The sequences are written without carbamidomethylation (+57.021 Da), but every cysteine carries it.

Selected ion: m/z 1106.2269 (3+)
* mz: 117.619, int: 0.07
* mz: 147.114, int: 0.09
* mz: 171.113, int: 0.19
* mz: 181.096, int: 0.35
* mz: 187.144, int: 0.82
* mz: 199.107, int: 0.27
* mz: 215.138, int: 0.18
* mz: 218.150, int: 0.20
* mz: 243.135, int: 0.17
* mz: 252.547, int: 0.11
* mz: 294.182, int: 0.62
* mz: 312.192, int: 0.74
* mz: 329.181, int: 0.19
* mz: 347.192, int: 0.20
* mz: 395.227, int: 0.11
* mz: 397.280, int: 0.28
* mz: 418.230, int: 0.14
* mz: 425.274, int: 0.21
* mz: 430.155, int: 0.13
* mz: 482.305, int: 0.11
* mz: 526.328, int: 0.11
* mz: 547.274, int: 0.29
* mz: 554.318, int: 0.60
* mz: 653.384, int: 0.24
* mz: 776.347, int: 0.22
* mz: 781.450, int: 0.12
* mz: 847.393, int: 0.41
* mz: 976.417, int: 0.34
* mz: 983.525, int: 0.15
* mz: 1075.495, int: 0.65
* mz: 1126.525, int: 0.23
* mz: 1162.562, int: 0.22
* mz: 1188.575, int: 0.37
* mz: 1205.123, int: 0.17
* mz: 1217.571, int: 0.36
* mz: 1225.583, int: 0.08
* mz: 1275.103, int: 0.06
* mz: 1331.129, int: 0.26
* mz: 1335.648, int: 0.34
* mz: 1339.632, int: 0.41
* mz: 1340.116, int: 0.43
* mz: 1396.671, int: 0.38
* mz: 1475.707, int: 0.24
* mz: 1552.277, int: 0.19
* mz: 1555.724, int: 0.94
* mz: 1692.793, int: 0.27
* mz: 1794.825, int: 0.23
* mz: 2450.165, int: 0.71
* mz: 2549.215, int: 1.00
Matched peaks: 147.114 -> y1 | 218.150 -> y2 | 347.192 -> y3 | 418.230 -> y4 | 547.274 -> y5 | 776.347 -> y7 | 847.393 -> y8 | 976.417 -> y9 | 1075.495 -> y10 | 1188.575 -> y11 | 1335.648 -> y12 | 1555.724 -> y14 | 1692.793 -> y15 | 2450.165 -> y22 | 1225.583 -> y22(2+) | 2549.215 -> y23 | 1275.103 -> y23(2+) | 1339.632 -> y24(2+) | 215.138 -> b2 | 312.192 -> b3 | 526.328 -> b5 | 329.181 -> y3-H2O | 1331.129 -> y24-NH3(2+) | 294.182 -> b3-H2O | 395.227 -> b4-H2O | 187.144 -> a2 | 171.113 -> int. PT-CO | 181.096 -> int. PT-H2O | 199.107 -> int. PT | 243.135 -> int. IE | 425.274 -> int. IPTL | 430.155 -> int. EAND | 554.318 -> int. PTLIE | 653.384 -> int. PTLIEV
Best match: TIPTLIEVQATENLTHGYFIVEANDEAEAK 98%
Mods: none | Molecular formula: C147H230N36O51 | Monoisotopic mass: 3315.6511 Da | Mass error: +2.4 ppm | Share of listed intensity explained: 78% | Backbone bonds with an ion: 19 of 29 | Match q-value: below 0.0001 | Order not shown by the fragments: T1-I2, T4-L5, Q9-T15, G17-Y18, N24-D25

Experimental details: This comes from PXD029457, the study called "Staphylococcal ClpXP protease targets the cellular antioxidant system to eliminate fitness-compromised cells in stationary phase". The sample under study is from Staphylococcus aureus. The digesting enzyme was trypsin. Source instrument: Orbitrap Fusion Lumos.